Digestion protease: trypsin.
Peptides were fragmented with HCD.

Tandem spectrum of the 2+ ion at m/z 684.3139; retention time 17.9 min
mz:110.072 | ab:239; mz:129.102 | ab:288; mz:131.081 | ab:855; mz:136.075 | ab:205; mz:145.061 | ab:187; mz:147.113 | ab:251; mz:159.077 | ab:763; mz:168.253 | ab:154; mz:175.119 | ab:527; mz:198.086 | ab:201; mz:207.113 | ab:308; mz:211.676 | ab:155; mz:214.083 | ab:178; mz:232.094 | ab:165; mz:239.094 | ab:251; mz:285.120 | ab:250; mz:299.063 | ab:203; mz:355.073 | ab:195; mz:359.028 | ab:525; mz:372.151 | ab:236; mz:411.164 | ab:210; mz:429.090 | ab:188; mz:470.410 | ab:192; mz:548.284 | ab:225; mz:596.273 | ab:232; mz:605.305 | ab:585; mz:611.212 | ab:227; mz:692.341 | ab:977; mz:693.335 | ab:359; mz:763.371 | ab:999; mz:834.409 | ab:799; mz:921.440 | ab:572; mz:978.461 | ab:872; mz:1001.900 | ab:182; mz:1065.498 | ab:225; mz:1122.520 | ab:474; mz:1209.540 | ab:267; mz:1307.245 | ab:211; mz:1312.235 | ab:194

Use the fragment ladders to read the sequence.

Converting the precursor at m/z 684.3139 (2+) to neutral mass gives 1366.613 Da.

y ladder (C-terminus first), start = water + proton (19.018):
y1 175.119: +156.101 = R
y ion 548.284: +373.165 = a gap, left open
y ion 605.305: +57.021 = G
y ion 692.341: +87.036 = S
y ion 763.371: +71.030 = A
y ion 834.409: +71.038 = A
y ion 921.440: +87.031 = S
y ion 978.461: +57.021 = G
y ion 1065.498: +87.037 = S
y ion 1122.520: +57.022 = G
y ion 1209.540: +87.020 = S
Subtract the last y ion from the whole peptide (MH+): 158.08 = a gap consistent with A + S, or G + T

Combined: (158.08 Da)SGSGSAASG(373.165 Da)R. These steps give only the mass of each gap.

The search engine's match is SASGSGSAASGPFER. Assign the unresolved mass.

SA weighs 158.069, for the gap of 158.08.
PFE weighs 373.164, for the gap of 373.165.
Calculated mass 1366.611 Da; observed 1366.613 Da.

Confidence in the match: 0.99
Fragment annotation: 131.081: a2 | 145.061: int(SG) | 159.077: b2 | 175.119: y1 | 214.083: int(SGS-H2O) | 232.094: int(SGS) | 285.120: b4-H2O | 372.151: b5-H2O | 548.284: y4 | 596.273: y13-H2O^2 | 605.305: y5 | 692.341: y6 | 763.371: y7 | 834.409: y8 | 921.440: y9 | 978.461: y10 | 1065.498: y11 | 1122.520: y12 | 1209.540: y13